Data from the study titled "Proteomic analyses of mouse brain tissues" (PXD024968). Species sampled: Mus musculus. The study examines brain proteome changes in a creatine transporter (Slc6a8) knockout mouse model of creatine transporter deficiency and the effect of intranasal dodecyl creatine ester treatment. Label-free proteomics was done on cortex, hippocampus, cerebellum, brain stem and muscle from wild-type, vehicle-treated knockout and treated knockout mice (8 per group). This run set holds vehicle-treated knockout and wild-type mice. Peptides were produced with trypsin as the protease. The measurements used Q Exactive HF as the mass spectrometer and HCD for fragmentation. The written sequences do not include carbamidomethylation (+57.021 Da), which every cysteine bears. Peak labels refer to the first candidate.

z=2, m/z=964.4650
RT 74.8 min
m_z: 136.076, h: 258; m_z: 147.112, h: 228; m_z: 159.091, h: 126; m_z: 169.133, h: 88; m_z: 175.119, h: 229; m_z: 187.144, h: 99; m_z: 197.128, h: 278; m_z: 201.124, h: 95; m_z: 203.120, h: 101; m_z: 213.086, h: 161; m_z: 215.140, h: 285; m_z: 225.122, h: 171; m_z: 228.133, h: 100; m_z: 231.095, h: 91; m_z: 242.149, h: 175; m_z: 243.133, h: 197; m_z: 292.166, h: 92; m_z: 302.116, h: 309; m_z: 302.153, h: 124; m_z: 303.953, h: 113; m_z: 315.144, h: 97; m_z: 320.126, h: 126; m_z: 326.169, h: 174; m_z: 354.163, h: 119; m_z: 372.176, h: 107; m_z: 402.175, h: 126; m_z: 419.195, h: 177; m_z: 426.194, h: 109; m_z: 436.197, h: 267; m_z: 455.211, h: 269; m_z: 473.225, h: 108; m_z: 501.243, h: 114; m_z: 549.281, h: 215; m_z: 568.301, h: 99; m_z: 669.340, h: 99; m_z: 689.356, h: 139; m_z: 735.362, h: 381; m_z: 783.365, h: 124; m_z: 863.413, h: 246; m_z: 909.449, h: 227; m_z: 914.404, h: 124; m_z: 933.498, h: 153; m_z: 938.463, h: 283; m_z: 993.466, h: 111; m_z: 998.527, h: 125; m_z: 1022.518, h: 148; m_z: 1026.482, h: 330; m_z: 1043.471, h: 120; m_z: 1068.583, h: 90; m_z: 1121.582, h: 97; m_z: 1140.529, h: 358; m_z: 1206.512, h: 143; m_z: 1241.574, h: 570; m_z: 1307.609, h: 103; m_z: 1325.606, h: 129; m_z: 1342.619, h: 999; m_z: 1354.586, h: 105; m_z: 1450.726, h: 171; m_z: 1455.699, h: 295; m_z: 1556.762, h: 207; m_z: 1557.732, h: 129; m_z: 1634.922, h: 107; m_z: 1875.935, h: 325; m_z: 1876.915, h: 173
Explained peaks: [(175.119, "y1"), (436.197, "y3"), (549.281, "y4"), (735.362, "y5"), (863.413, "y6"), (1026.482, "y7"), (1140.529, "y8"), (1241.574, "y9"), (1342.619, "y10"), (1455.699, "y11"), (1556.762, "y12"), (243.133, "b2"), (372.176, "b3"), (473.225, "b4"), (1325.606, "y10-NH3"), (225.122, "b2-H2O"), (354.163, "b3-H2O"), (455.211, "b4-H2O"), (568.301, "b5-H2O"), (669.340, "b6-H2O"), (215.140, "a2"), (213.086, "int. ET-H2O"), (231.095, "int. ET"), (315.144, "int. QW"), (136.076, "Imm-Y"), (159.091, "Imm-W")]
Sequence: ELETLTTNYQWLCTR
Confidence: secure
Runners-up: none close
Mods: only the fixed ones
Mass error: +0.5 ppm
Explained intensity: 53%
From protein: Dystrophin (Dmd, P11531)
Measured neutral mass: 1926.915 Da
Stretches of unproven order: E1-L2, C13-T14